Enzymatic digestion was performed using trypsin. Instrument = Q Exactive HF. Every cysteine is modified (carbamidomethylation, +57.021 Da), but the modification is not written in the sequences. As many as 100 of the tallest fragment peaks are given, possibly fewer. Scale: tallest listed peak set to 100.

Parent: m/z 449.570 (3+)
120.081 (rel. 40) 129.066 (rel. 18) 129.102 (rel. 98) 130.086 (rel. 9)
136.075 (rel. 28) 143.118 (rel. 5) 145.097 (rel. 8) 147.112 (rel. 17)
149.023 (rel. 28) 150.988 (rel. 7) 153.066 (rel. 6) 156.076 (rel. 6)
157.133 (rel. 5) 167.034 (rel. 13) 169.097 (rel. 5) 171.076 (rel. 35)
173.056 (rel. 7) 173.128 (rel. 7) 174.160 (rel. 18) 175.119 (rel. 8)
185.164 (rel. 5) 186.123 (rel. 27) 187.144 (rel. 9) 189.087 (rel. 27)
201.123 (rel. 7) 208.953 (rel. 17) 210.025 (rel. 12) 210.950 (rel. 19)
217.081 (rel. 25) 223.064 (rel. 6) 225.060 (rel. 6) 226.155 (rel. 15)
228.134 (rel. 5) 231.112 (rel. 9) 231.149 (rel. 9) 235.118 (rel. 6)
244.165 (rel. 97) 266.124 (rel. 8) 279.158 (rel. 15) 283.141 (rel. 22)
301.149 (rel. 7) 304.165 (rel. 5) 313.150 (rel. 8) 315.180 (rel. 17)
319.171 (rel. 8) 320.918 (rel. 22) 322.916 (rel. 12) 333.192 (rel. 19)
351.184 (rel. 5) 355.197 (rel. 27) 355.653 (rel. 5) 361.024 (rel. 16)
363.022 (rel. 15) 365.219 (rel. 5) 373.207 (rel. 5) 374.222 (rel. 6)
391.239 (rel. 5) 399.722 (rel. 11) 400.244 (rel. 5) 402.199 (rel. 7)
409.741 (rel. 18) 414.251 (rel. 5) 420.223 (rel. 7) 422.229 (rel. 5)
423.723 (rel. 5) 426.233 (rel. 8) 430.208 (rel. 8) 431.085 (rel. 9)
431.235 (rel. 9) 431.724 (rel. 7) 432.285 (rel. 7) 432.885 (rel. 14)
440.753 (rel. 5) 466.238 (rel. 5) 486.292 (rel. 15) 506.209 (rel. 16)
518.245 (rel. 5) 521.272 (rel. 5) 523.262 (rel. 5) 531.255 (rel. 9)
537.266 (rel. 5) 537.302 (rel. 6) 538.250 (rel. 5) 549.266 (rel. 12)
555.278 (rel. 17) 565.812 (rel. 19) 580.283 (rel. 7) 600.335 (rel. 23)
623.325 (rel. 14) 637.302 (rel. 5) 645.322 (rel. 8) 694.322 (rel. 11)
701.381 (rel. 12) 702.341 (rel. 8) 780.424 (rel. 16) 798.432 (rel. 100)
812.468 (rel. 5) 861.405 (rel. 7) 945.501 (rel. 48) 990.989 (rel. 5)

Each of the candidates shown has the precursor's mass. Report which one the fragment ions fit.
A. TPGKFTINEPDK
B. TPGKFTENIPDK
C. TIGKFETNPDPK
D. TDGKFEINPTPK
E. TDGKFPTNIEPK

Candidate E.

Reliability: firm, 99%
Annotated peaks: {"imm F": 120.081, "y1-H2O+": 129.102, "y1-NH3+": 130.086, "y1+": 147.112, "a2+": 189.087, "b2+": 217.081, "y2-H2O+": 226.155, "y2+": 244.165, "int. DGK": 301.149, "int. PTN": 313.150, "int. GKF": 333.192, "y3-H2O+": 355.197, "y3+": 373.207, "y7++": 399.722, "b4+": 402.199, "int. PTNI": 426.233, "y4+": 486.292, "a5+": 521.272, "b5-H2O+": 531.255, "y9++": 537.302, "b5+": 549.266, "int. PTNIE": 555.278, "y10++": 565.812, "y5+": 600.335, "y11++": 623.325, "y6+": 701.381, "y7-H2O+": 780.424, "y7+": 798.432, "b8+": 861.405, "y8+": 945.501}